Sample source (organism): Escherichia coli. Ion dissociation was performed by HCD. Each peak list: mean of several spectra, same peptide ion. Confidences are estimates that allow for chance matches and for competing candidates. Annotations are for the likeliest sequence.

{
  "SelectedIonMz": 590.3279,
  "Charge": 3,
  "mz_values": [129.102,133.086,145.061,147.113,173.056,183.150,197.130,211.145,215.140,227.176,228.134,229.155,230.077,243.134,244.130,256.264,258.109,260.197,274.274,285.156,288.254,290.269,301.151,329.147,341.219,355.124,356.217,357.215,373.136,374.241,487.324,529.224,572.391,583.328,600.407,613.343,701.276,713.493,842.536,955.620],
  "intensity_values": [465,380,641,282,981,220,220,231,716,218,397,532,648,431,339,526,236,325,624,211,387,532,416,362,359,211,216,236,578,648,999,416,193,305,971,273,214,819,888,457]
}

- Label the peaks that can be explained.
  [(147.113, "y1 +K"), (260.197, "y2 +L"), (374.241, "y3 +N"), (487.324, "y4 +L"), (600.407, "y5 +L"), (713.493, "y6 +I"), (842.536, "y7 +E"), (955.620, "y8 +L"), (173.056, "b1 +[Carbamyl]-E"), (230.077, "b2 +G"), (329.147, "b3 +V"), (701.276, "b6 +QED"), (129.102, "y1-18"), (357.215, "y3-17"), (145.061, "a1"), (301.151, "a3"), (215.140, "internal LE-28"), (227.176, "internal IL"), (228.134, "internal VQ"), (243.134, "internal LE"), (258.109, "internal QE"), (285.156, "internal GVQ"), (341.219, "internal LLN"), (355.124, "internal QED-18"), (356.217, "internal ILE"), (373.136, "internal QED")]

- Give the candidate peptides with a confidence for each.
  1) [Carbamyl]-EGVQEDILEILLNLK	0.99